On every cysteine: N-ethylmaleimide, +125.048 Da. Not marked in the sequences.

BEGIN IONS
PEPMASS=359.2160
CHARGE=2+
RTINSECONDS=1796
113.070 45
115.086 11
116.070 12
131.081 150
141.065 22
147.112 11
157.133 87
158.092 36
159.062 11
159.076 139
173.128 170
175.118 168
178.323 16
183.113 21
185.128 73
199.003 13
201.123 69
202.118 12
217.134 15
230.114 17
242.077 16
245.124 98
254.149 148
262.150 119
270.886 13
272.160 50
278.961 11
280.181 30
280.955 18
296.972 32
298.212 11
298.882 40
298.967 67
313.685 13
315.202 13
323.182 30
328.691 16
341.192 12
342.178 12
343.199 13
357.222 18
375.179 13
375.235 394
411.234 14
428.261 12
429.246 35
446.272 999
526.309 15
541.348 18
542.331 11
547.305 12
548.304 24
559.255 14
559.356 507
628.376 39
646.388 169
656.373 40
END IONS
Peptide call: ASLALSR (secure, 98%)
PTMs: none | Formula: C30H56N10O10 | Explained intensity: 86% | Backbone bonds with an ion: 6 of 6 | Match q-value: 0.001
Explained peaks:
- a2, 131.081
- b2-H2O, 141.065
- internal LA-CO, 157.133
- y1-NH3, 158.092
- b2, 159.076
- internal SL-CO, 173.128
- y1, 175.118
- internal SL-H2O, 183.113
- internal LA, 185.128
- internal SL, 201.123
- y2-NH3, 245.124
- b3-H2O, 254.149
- y2, 262.150
- b3, 272.160
- y5 2+, 280.181
- internal LAL, 298.212
- a4, 315.202
- b4, 343.199
- y3-H2O, 357.222
- y3, 375.235
- y4-H2O, 428.261
- y4-NH3, 429.246
- y4, 446.272
- y5-H2O, 541.348
- y5-NH3, 542.331
- y5, 559.356
- y6-H2O, 628.376
- y6, 646.388

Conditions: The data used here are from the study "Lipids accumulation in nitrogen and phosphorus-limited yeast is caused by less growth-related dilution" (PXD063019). Species listed for the study: Yarrowia lipolytica and Rhodotorula toruloides. Recorded for this sample: strain: IFO0880; material: cells; method: label-free data-dependent acquisition, Orbitrap Fusion Lumos. Digestion enzyme: trypsin. Precursors were fragmented using HCD.